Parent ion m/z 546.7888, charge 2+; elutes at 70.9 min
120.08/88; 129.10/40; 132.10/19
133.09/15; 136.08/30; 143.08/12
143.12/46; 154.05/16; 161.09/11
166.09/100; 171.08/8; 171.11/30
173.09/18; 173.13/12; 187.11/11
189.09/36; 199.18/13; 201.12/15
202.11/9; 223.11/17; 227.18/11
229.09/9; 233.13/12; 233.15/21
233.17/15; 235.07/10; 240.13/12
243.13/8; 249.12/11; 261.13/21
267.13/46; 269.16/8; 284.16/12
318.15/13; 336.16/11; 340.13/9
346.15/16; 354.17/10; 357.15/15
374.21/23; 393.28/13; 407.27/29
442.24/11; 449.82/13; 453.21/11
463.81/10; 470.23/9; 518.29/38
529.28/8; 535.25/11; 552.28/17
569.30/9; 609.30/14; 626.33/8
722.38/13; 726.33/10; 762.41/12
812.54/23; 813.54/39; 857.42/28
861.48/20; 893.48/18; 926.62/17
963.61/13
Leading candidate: GLVNNAGISTF
Estimated confidence: high
Alternatives: none in contention
Elemental formula: C48H77N13O16
Monoisotopic mass: 1091.5611 Da
Cleavages seen: 6 of 10
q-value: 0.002
Protein match: D-beta-hydroxybutyrate dehydrogenase, mitochondrial (BDH1, Q02338)
Residues: 140-150
Measured neutral mass: 1091.563 Da
Interpreted peaks:
120.08/88 "F immonium"; 129.10/40 "?"; 132.10/19 "?"
133.09/15 "?"; 136.08/30 "?"; 143.08/12 "?"
143.12/46 "a2"; 154.05/16 "?"; 161.09/11 "?"
166.09/100 "y1"; 171.08/8 "?"; 171.11/30 "b2"
173.09/18 "?"; 173.13/12 "?"; 187.11/11 "?"
189.09/36 "?"; 199.18/13 "?"; 201.12/15 "?"
202.11/9 "?"; 223.11/17 "?"; 227.18/11 "?"
229.09/9 "?"; 233.13/12 "?"; 233.15/21 "?"
233.17/15 "?"; 235.07/10 "?"; 240.13/12 "?"
243.13/8 "?"; 249.12/11 "y2-H2O"; 261.13/21 "?"
267.13/46 "y2"; 269.16/8 "?"; 284.16/12 "?"
318.15/13 "?"; 336.16/11 "y3-H2O"; 340.13/9 "?"
346.15/16 "?"; 354.17/10 "y3"; 357.15/15 "int NNAG"
374.21/23 "?"; 393.28/13 "?"; 407.27/29 "?"
442.24/11 "?"; 449.82/13 "?"; 453.21/11 "?"
463.81/10 "?"; 470.23/9 "?"; 518.29/38 "?"
529.28/8 "?"; 535.25/11 "?"; 552.28/17 "b6-NH3"
569.30/9 "b6"; 609.30/14 "b7-NH3"; 626.33/8 "b7"
722.38/13 "b8-NH3"; 726.33/10 "?"; 762.41/12 "?"
812.54/23 "?"; 813.54/39 "?"; 857.42/28 "?"
861.48/20 "?"; 893.48/18 "?"; 926.62/17 "?"
963.61/13 "?"

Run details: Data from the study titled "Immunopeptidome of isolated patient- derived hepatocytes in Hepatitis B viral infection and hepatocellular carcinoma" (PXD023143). Sample source (organism): Homo sapiens. The study maps HLA class I peptides presented by primary hepatocytes isolated from liver tissue of patients with HBV infection and/or hepatocellular carcinoma, to find HBV-derived and tumour-associated antigen peptides for immunotherapy. Hepatocytes from tumour-free and tumour tissues were isolated without perfusion, HLA-I complexes were immunoprecipitated, and the eluted peptides were identified by LC-MS/MS. The spectra come from peptides that were not subjected to protease digestion. Mass spectrometer Orbitrap Fusion Lumos, fragmentation HCD.